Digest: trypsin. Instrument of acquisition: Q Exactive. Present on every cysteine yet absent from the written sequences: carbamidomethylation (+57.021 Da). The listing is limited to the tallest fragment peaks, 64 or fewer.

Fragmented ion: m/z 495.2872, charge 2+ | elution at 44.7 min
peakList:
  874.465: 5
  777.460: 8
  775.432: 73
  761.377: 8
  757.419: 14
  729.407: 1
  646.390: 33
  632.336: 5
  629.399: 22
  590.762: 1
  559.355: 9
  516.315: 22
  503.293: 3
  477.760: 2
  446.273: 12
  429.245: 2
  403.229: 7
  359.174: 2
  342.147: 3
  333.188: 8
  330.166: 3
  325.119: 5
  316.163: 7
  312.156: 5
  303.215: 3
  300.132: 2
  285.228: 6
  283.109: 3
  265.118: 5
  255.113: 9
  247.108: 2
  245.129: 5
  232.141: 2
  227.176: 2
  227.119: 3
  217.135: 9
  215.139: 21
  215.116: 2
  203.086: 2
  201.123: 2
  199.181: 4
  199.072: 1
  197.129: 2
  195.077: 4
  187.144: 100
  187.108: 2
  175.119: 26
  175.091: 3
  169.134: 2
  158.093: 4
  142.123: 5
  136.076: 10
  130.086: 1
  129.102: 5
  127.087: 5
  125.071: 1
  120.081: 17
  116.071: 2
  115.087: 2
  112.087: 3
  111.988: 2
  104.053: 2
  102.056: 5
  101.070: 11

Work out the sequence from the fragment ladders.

The precursor ion (m/z 495.2872, charge 2+) has a neutral mass of 988.560 Da.

y ions read from the C-terminal end; the starting point is water plus a proton (19.018):
y1 175.119: +156.101 = R
y2 232.141: +57.022 = G
y3 333.188: +101.047 = T
y4 446.273: +113.085 = L/I
y5 559.355: +113.082 = L/I
y6 646.390: +87.035 = S
y7 775.432: +129.042 = E
Step from the final y ion to the whole peptide (MH+): 214.14 = possibly L/I + T

Putting the steps together: <214.14>ESLLTGR. This is not a full sequence. Any L could be I.

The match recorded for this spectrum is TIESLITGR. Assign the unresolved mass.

214.14 Da is TI, whose residues add up to 214.132.
Calculated mass 988.555 Da; observed 988.560 Da.

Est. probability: 0.99
Peaks accounted for: imm. E at 102.056 | imm. R-NH3 at 112.087 | y1-NH3 at 158.093 | y1 at 175.119 | a2 at 187.144 | b2-H2O at 197.129 | LI-CO internal at 199.181 | SL internal at 201.123 | y2-NH3 at 215.116 | b2 at 215.139 | LI internal at 227.176 | y2 at 232.141 | IES-H2O internal at 312.156 | y3-NH3 at 316.163 | IES internal at 330.166 | y3 at 333.188 | y4-NH3 at 429.245 | y4 at 446.273 | y5 at 559.355 | y6 at 646.390 | y7-H2O at 757.419 | y7 at 775.432